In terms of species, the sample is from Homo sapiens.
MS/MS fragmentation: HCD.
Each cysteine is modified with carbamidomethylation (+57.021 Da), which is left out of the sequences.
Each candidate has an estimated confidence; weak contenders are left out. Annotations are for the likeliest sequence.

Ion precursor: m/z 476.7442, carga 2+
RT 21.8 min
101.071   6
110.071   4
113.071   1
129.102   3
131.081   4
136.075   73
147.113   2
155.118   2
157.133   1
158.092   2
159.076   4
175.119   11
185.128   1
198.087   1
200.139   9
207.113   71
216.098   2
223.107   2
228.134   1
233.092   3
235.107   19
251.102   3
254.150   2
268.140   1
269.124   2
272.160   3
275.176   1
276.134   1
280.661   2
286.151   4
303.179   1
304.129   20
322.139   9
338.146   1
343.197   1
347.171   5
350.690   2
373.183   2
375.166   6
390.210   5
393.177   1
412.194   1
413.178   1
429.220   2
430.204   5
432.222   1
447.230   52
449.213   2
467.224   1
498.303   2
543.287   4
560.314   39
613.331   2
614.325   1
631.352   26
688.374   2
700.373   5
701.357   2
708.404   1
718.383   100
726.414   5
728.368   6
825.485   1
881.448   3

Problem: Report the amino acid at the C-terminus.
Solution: Arginine [R].

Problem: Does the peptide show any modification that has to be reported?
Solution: No.

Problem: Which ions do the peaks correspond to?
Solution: y1 +R 175.119, y2 +Q 303.179, y3 +S 390.210, y4 +G 447.230, y5 +L 560.314, y5(2+) 280.661, y6 +A 631.352, y7 +S 718.383, y8 +Y 881.448, b2 +AY 235.107, b3 +S 322.139, b4 +A 393.177, y1-17 158.092, y2-17 286.151, y3-17 373.183, y4-18 429.220, y4-17 430.204, y5-17 543.287, y6-17 614.325, y7-18 700.373, y7-17 701.357, y7-18(2+) 350.690, y8-18(2+) 432.222, b3-18 304.129, b4-18 375.166, a2 207.113, internal SA-28 131.081, internal AL-28 157.133, internal SA 159.076, internal AL 185.128, internal SQ-18 198.087, internal SQ 216.098, internal YS-28 223.107, internal YS-18 233.092, internal YS 251.102, internal SAL-18 254.150, internal SAL 272.160, Q immonium 101.071, Y immonium 136.075

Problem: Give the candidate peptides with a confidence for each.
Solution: AYSALGSQR
Probability: 99%

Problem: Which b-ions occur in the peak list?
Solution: b2, b3 and b4.

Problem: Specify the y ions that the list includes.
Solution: y1, y2, y3, y4, y5, y6, y7 and y8.